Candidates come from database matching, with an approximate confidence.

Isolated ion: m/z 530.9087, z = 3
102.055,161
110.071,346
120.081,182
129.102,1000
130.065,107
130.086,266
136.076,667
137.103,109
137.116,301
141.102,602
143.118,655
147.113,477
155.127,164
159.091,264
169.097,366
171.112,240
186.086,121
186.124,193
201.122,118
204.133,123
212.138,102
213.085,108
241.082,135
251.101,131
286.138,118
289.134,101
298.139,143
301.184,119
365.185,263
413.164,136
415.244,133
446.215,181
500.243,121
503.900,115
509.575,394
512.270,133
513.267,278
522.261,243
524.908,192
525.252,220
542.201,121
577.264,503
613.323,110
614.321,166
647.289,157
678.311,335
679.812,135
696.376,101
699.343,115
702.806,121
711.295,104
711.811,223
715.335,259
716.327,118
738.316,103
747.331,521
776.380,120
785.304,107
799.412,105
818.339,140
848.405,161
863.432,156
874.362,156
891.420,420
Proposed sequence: PAEDEWGKTPDAM[Oxidation]K
Confidence in the match: 99%
Formula: C68H103N17O25S
Error: +0.7 ppm
Matched intensity: 54%
Backbone bonds with an ion: 11 of 13
Source protein: Ferritin light chain (FTL, P02792)
Residues: 85-98
Protein's organism: Homo sapiens
Precursor neutral mass: 1589.704 Da
Residues whose order the peaks leave open: P10-D11, A12-M13
Fragment ions:
* 147.11 = y1 +K
* 365.19 = y3 +AM[Oxidation]
* 577.26 = y5 +PD
* 289.13 = y5++
* 678.31 = y6 +T
* 863.43 = y8 +GK
* 525.25 = y9++ +W
* 647.29 = y11++ +DE
* 711.81 = y12++ +E
* 747.33 = y13++ +A
* 169.10 = b2 +PA
* 298.14 = b3 +E
* 413.16 = b4 +D
* 542.20 = b5 +E
* 785.30 = b7 +WG
* 129.10 = y1-H2O
* 130.09 = y1-NH3
* 301.18 = y3-CH4SO
* 513.27 = y5-CH4SO
* 679.81 = y12-CH4SO++
* 702.81 = y12-H2O++
* 715.34 = y13-CH4SO++
* 738.32 = y13-H2O++
* 141.10 = a2
* 509.58 = prec-CH4SO+++
* 524.91 = prec-H2O+++
* 102.06 = E immonium
* 159.09 = W immonium

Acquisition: The sample is from Homo sapiens. Protein digestion was performed with trypsin. Dissociation method: HCD.